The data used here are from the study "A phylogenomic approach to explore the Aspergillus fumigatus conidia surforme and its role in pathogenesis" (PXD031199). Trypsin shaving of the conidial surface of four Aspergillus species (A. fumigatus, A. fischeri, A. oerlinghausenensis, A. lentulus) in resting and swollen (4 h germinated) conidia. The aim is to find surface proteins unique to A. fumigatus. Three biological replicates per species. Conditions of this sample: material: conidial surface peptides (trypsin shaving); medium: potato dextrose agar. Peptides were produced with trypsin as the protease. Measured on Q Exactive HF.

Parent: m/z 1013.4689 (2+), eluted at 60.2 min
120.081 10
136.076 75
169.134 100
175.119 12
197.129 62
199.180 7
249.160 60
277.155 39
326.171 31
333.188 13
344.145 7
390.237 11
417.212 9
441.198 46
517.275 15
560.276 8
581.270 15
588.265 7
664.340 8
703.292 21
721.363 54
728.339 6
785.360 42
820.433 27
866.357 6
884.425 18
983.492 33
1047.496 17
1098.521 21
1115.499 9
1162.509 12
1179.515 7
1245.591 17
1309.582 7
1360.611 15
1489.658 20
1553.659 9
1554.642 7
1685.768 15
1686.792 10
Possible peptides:
1. YIPVEDFDYVGFGTM[Oxidation]TR (very strong)
Modified residues: oxidation on M15
Calculated mass: 2024.9190 Da
Mass error: +2.1 ppm
Intensity explained: 71%
Bonds covered: 10 of 16
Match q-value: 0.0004
Neutral mass: 2024.923 Da
Order not shown by the fragments: Y1-I2, P3-V4, E5-D6, G13-T16
Explained peaks: immonium Y at 136.076 | a2 at 249.160 | y7-CH4SO at 721.363 | internal PVED at 441.198 | y7 at 785.360 | b2 at 277.155 | y9-CH4SO at 983.492 | internal PVE at 326.171 | y8-CH4SO at 820.433 | internal PVEDFD at 703.292 | y10-CH4SO at 1098.521 | y13-CH4SO at 1489.658 | y8 at 884.425 | y9 at 1047.496 | y11-CH4SO at 1245.591 | y12-CH4SO at 1360.611 | y5-CH4SO at 517.275 | y5 at 581.270 | y1 at 175.119 | y10 at 1162.509 | immonium F at 120.081 | y13 at 1553.659 | y6-CH4SO at 664.340 | internal PVEDF at 588.265 | y11 at 1309.582 | internal VED at 344.145 | y6 at 728.339